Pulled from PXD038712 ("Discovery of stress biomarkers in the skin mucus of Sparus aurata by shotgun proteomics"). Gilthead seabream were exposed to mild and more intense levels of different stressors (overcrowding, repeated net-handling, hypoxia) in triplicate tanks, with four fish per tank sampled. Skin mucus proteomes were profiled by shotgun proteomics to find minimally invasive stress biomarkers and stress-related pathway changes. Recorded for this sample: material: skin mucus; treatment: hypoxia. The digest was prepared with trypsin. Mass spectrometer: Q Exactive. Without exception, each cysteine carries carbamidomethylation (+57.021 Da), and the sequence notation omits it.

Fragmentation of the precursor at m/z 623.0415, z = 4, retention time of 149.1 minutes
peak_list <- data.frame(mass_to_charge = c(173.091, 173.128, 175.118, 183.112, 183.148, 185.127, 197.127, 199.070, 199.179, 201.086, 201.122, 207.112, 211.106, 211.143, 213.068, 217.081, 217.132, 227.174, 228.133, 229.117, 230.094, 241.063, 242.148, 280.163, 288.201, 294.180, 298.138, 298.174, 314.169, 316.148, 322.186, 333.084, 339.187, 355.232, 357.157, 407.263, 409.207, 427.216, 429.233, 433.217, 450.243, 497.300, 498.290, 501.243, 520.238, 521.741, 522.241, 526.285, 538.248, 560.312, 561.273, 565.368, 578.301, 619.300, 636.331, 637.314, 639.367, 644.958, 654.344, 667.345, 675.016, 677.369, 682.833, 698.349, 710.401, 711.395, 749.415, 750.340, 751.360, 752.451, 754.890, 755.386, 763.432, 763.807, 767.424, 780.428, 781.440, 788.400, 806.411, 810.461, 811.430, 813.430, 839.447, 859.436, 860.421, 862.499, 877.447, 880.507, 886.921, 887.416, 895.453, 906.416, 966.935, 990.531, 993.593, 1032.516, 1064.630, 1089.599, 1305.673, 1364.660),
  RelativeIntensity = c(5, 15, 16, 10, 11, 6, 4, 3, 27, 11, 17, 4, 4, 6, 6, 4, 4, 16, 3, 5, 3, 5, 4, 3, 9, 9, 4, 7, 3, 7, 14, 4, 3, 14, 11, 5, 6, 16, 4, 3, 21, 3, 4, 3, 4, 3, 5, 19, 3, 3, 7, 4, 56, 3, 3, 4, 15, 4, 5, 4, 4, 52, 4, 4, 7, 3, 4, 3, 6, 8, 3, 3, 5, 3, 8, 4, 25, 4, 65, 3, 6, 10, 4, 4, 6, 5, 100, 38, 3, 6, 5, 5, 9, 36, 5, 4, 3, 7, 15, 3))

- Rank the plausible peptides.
  CPVTVCGDVHGQFHDLMELFK (very strong, 99%)

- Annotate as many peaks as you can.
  {"230.09": "a2", "294.18": "y2", "357.16": "b3", "407.26": "y3", "501.24": "y12 3+", "644.96": "y16 3+", "667.35": "y5", "682.83": "y11 2+", "751.36": "y12 2+", "780.43": "y6", "877.45": "y7-H2O", "886.92": "y15 2+", "887.42": "y15 2+ iso1", "895.45": "y7", "966.94": "y16 2+", "1032.52": "y8", "1364.66": "y11"}
Likely co-fragmented peptide: LLQPISEVIAEVQQFR/3 at m/z 624.02, with y1 175.12, b2 227.17, y2 322.19, b3 355.23, y3 450.24, b5 565.37, y4 578.30, y5 677.37, b7 781.44, y6 806.41, b8 880.51, y8 990.53, b9 993.59, b10 1064.63, y9 1089.60, y11 1305.67